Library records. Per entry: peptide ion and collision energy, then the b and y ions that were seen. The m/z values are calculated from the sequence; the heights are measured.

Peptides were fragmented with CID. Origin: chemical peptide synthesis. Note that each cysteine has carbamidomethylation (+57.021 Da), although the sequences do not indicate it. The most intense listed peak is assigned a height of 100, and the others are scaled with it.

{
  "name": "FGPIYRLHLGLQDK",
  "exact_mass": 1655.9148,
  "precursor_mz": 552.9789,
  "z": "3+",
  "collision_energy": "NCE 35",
  "msms": [[205.097, 5, "b2"], [252.145, 1, "y4^2"], [262.140, 2, "y2"], [302.150, 2, "b3"], [337.198, 3, "y6^2"], [367.703, 1, "b6^2"], [390.198, 2, "y3"], [405.727, 5, "y7^2"], [415.234, 4, "b4"], [424.245, 2, "b7^2"], [462.269, 3, "y8^2"], [492.774, 35, "b8^2"], [503.282, 2, "y4"], [540.320, 15, "y9^2"], [560.304, 17, "y5"], [577.827, 6, "b10^2"], [578.297, 3, "b5"], [621.851, 61, "y10^2"], [634.369, 4, "b11^2"], [673.388, 24, "y6"], [678.393, 21, "y11^2"], [698.398, 12, "b12^2"], [726.920, 94, "y12^2"], [734.398, 4, "b6"], [755.430, 100, "y13^2"], [755.912, 100, "b13^2"], [810.447, 2, "y7"], [847.482, 3, "b7"], [923.531, 1, "y8"], [984.541, 2, "b8"], [1097.625, 1, "b9"]]
}

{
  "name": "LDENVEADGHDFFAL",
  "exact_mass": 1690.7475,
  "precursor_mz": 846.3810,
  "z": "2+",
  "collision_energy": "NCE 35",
  "msms": [[350.207, 5, "y3"], [358.161, 2, "b3"], [461.209, 1, "y8^2"], [472.204, 5, "b4"], [497.276, 1, "y4"], [561.249, 1, "y10^2"], [571.272, 15, "b5"], [598.247, 2, "b11^2"], [612.303, 1, "y5"], [671.781, 9, "b12^2"], [700.315, 9, "b6"], [745.315, 52, "b13^2"], [749.362, 5, "y6"], [771.352, 23, "b7"], [780.834, 100, "b14^2"], [789.839, 6, "y14^2"], [806.383, 16, "y7"], [886.379, 6, "b8"], [921.410, 18, "y8"], [943.400, 1, "b9"], [992.447, 28, "y9"], [1080.459, 4, "b10"], [1121.490, 48, "y10"], [1195.486, 5, "b11"], [1220.558, 7, "y11"], [1334.601, 5, "y12"], [1342.555, 25, "b12"], [1463.644, 1, "y13"], [1489.623, 23, "b13"], [1560.660, 3, "b14"], [1578.671, 1, "y14"]]
}

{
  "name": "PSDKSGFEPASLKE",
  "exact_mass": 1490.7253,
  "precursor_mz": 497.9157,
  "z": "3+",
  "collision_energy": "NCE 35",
  "msms": [[148.060, 5, "y1"], [185.092, 3, "b2"], [195.123, 2, "y3^2"], [238.639, 1, "y4^2"], [258.127, 2, "b5^2"], [274.158, 1, "y5^2"], [276.155, 10, "y2"], [286.637, 1, "b6^2"], [300.119, 4, "b3"], [322.684, 69, "y6^2"], [360.172, 5, "b7^2"], [387.206, 1, "y7^2"], [389.239, 5, "y3"], [424.693, 49, "b8^2"], [428.214, 8, "b4"], [460.740, 1, "y8^2"], [473.219, 17, "b9^2"], [476.271, 37, "y4"], [489.251, 2, "y9^2"], [508.738, 4, "b10^2"], [515.246, 3, "b5"], [547.309, 16, "y5"], [552.254, 9, "b11^2"], [572.267, 3, "b6"], [596.814, 7, "y11^2"], [608.796, 17, "b12^2"], [644.361, 100, "y6"], [654.328, 15, "y12^2"], [672.843, 47, "b13^2"], [697.844, 38, "y13^2"], [719.336, 11, "b7"], [773.404, 4, "y7"], [848.378, 51, "b8"], [920.472, 1, "y8"], [945.431, 1, "b9"], [977.494, 1, "y9"], [1016.468, 1, "b10"], [1064.526, 2, "y10"], [1103.500, 1, "b11"], [1216.584, 4, "b12"]]
}

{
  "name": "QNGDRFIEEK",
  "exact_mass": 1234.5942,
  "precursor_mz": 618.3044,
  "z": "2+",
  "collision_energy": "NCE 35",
  "msms": [[243.109, 4, "b2"], [276.155, 59, "y2"], [286.133, 1, "b5^2"], [300.130, 1, "b3"], [405.198, 15, "y3"], [411.229, 20, "y6^2"], [415.157, 8, "b4"], [416.209, 4, "b7^2"], [480.730, 10, "b8^2"], [497.254, 15, "y8^2"], [518.282, 9, "y4"], [545.252, 44, "b9^2"], [554.275, 23, "y9^2"], [571.258, 16, "b5"], [665.350, 11, "y5"], [718.327, 7, "b6"], [821.452, 32, "y6"], [831.411, 31, "b7"], [936.479, 2, "y7"], [960.453, 100, "b8"], [993.500, 11, "y8"], [1089.496, 43, "b9"], [1107.543, 12, "y9"]]
}

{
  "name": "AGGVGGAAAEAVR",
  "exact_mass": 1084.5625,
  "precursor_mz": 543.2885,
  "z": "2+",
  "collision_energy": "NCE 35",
  "msms": [[175.119, 5, "y1"], [186.087, 5, "b3"], [274.187, 6, "y2"], [285.156, 15, "b4"], [308.674, 1, "y6^2"], [342.177, 8, "b5"], [344.193, 1, "y7^2"], [345.224, 13, "y3"], [399.199, 4, "b6"], [401.214, 1, "y9^2"], [450.749, 8, "y10^2"], [470.236, 13, "b7"], [474.267, 16, "y4"], [479.259, 9, "y11^2"], [507.770, 4, "y12^2"], [612.310, 7, "b9"], [616.341, 38, "y6"], [687.378, 13, "y7"], [741.353, 7, "b10"], [744.400, 33, "y8"], [801.421, 100, "y9"], [812.390, 6, "b11"], [900.490, 1, "y10"], [911.458, 10, "b12"], [957.511, 1, "y11"], [1014.533, 1, "y12"]]
}

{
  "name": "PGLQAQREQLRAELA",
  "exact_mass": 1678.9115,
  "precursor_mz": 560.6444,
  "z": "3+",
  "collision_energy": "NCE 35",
  "msms": [[203.139, 1, "y2"], [268.166, 4, "b3"], [280.164, 1, "y5^2"], [332.182, 1, "y3"], [376.214, 3, "b7^2"], [396.224, 5, "b4"], [403.219, 2, "y4"], [440.735, 3, "b8^2"], [465.256, 3, "y8^2"], [467.261, 7, "b5"], [504.765, 6, "b9^2"], [543.307, 27, "y9^2"], [595.320, 1, "b6"], [607.336, 7, "y10^2"], [639.357, 3, "b11^2"], [642.855, 42, "y11^2"], [672.404, 4, "y6"], [706.884, 54, "y12^2"], [739.397, 24, "b13^2"], [751.421, 1, "b7"], [763.426, 45, "y13^2"], [791.937, 100, "y14^2"], [795.939, 25, "b14^2"], [800.462, 2, "y7"], [880.464, 1, "b8"], [929.505, 2, "y8"], [1008.522, 1, "b9"], [1085.606, 1, "y9"]]
}

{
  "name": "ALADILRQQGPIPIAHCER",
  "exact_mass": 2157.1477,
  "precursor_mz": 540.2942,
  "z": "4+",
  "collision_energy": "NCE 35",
  "msms": [[175.119, 1, "y1"], [185.128, 3, "b2"], [201.089, 1, "y4^3"], [256.166, 1, "b3"], [262.462, 1, "y6^3"], [294.813, 1, "y7^3"], [301.129, 1, "y4^2"], [304.162, 1, "y2"], [332.508, 1, "y8^3"], [336.648, 1, "y5^2"], [364.859, 1, "y9^3"], [371.193, 1, "b4"], [377.235, 1, "b7^2"], [393.190, 1, "y6^2"], [426.552, 1, "y11^3"], [441.264, 2, "b8^2"], [441.716, 5, "y7^2"], [464.192, 1, "y3"], [469.238, 2, "y12^3"], [484.277, 4, "b5"], [498.258, 2, "y8^2"], [505.293, 4, "b9^2"], [521.272, 13, "y13^3"], [533.804, 6, "b10^2"], [546.785, 1, "y9^2"], [558.967, 16, "y14^3"], [565.662, 1, "b16^3"], [575.295, 8, "y10^2"], [582.330, 1, "b11^2"], [596.661, 8, "y15^3"], [601.251, 1, "y4"], [638.872, 1, "b12^2"], [639.325, 2, "y11^2"], [658.683, 100, "y17^3"], [672.288, 1, "y5"], [687.399, 3, "b13^2"], [696.377, 3, "y18^3"], [703.354, 3, "y12^2"], [743.941, 1, "b14^2"], [753.462, 2, "b7"], [779.459, 1, "b15^2"], [781.404, 1, "y13^2"], [785.372, 1, "y6"], [881.520, 1, "b8"], [882.425, 2, "y7"], [894.489, 1, "y15^2"], [952.002, 1, "y16^2"], [995.509, 1, "y8"], [1009.579, 1, "b9"], [1066.600, 1, "b10"], [1092.562, 1, "y9"], [1276.737, 1, "b12"], [1277.642, 1, "y11"]]
}

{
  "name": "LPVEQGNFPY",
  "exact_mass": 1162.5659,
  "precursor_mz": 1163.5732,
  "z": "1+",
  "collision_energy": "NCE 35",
  "msms": [[426.202, 3, "y3"], [439.255, 3, "b4"], [540.245, 2, "y4"], [567.314, 13, "b5"], [597.267, 1, "y5"], [624.335, 5, "b6"], [725.325, 10, "y6"], [738.378, 24, "b7"], [854.368, 6, "y7"], [885.446, 100, "b8"], [953.436, 1, "y8"], [982.499, 6, "b9"], [1050.489, 5, "y9"]]
}

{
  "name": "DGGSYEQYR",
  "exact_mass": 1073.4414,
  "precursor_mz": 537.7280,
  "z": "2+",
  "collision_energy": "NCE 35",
  "msms": [[173.056, 5, "b2"], [175.119, 9, "y1"], [230.077, 18, "b3"], [298.145, 1, "y4^2"], [317.109, 30, "b4"], [338.182, 36, "y2"], [379.677, 5, "y5^2"], [423.193, 6, "y6^2"], [451.704, 29, "y7^2"], [466.241, 37, "y3"], [480.173, 27, "b5"], [480.215, 27, "y8^2"], [595.283, 81, "y4"], [609.215, 14, "b6"], [737.274, 16, "b7"], [758.347, 100, "y5"], [845.379, 25, "y6"], [900.337, 11, "b8"], [902.400, 9, "y7"], [959.422, 1, "y8"]]
}

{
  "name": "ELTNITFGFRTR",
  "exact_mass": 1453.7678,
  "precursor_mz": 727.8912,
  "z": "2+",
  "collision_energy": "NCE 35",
  "msms": [[243.134, 4, "b2"], [276.167, 12, "y2"], [344.182, 8, "b3"], [392.217, 5, "y6^2"], [432.268, 10, "y3"], [442.741, 10, "y7^2"], [458.225, 8, "b4"], [499.283, 42, "y8^2"], [556.304, 16, "y9^2"], [571.309, 8, "b5"], [579.336, 72, "y4"], [590.311, 5, "b10^2"], [606.828, 24, "y10^2"], [636.358, 25, "y5"], [663.370, 100, "y11^2"], [672.356, 7, "b6"], [783.426, 21, "y6"], [819.425, 4, "b7"], [876.446, 2, "b8"], [884.474, 38, "y7"], [997.558, 16, "y8"], [1023.515, 1, "b9"], [1111.601, 5, "y9"], [1179.616, 14, "b10"], [1212.648, 4, "y10"], [1280.663, 42, "b11"], [1325.732, 1, "y11"]]
}

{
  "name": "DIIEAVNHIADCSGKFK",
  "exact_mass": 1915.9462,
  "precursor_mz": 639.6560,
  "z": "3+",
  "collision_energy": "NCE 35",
  "msms": [[229.118, 7, "b2"], [240.152, 1, "y4^2"], [294.181, 1, "y2"], [342.202, 3, "b3"], [363.684, 2, "y6^2"], [421.197, 1, "y7^2"], [422.276, 1, "y3"], [446.730, 1, "b8^2"], [471.245, 3, "b4"], [479.298, 1, "y4"], [503.272, 1, "b9^2"], [513.258, 1, "y9^2"], [542.282, 2, "b5"], [566.330, 3, "y5"], [581.787, 3, "y10^2"], [596.304, 4, "b11^2"], [676.319, 1, "b12^2"], [688.343, 13, "y12^2"], [723.862, 37, "y13^2"], [726.360, 5, "y6"], [748.346, 1, "b14^2"], [755.393, 2, "b7"], [788.383, 60, "y14^2"], [812.393, 2, "b15^2"], [841.387, 2, "y7"], [844.925, 100, "y15^2"], [885.928, 3, "b16^2"], [892.452, 1, "b8"], [901.467, 2, "y16^2"], [912.424, 3, "y8"], [1005.536, 1, "b9"], [1025.508, 1, "y9"], [1076.573, 1, "b10"], [1162.567, 1, "y10"], [1191.600, 1, "b11"], [1276.610, 1, "y11"], [1351.631, 1, "b12"], [1375.679, 1, "y12"], [1438.663, 1, "b13"], [1495.685, 1, "b14"]]
}